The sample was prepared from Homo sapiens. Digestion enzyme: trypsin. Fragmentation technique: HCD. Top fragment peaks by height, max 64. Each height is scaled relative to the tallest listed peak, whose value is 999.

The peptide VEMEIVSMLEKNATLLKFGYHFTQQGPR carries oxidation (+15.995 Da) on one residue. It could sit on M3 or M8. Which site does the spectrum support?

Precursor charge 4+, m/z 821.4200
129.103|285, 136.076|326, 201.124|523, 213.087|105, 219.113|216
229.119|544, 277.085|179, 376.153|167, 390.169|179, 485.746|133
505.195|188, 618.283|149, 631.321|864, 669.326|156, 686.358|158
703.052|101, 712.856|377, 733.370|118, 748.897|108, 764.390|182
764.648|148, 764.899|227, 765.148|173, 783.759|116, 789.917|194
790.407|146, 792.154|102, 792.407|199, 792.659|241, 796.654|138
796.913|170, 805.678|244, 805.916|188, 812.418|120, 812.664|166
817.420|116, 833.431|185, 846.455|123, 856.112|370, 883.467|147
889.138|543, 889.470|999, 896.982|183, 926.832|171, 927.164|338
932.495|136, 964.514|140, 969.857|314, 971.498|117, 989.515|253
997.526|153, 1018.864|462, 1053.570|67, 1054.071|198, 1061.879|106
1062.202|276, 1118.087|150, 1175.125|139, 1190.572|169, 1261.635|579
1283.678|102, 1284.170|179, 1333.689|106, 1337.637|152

The modification must be on M3, not on M8, to fit y22^3 at 856.112, y23^3 at 889.138 and y25^3 at 969.857. It is on M3, making the peptide VEM(ox)EIVSMLEKNATLLKFGYHFTQQGPR.

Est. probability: 99%
Peak labels:
- y6, 686.358
- y7, 833.431
- y8^2, 485.746
- y10, 1190.572
- y11, 1337.637
- y11^2, 669.326
- y12^2, 733.370
- y13^2, 789.917
- y14^2, 846.455
- y15^2, 896.982
- y16^2, 932.495
- y17^2, 989.515
- y18^2, 1053.570
- y19^2, 1118.087
- y22^2, 1283.678
- y22^3, 856.112
- y23^3, 889.138
- y24^3, 926.832
- y25^3, 969.857
- y26^3, 1018.864
- y26^4, 764.390
- y27^3, 1061.879
- y27^4, 796.654
- b2, 229.119
- b3, 376.153
- b4, 505.195
- b5, 618.283
- b21^3, 817.420
- b17-H2O^2, 964.514
- a2, 201.124
- internal-EM(ox), 277.085
- internal-M(ox)EI, 390.169
- immonium Y, 136.076
- y26^4 iso1, 764.648
- y26^4 iso2, 764.899
- y26^4 iso3, 765.148
- y23^3 iso1, 889.470
- y24^3 iso1, 927.164
- y22^2 iso1, 1284.170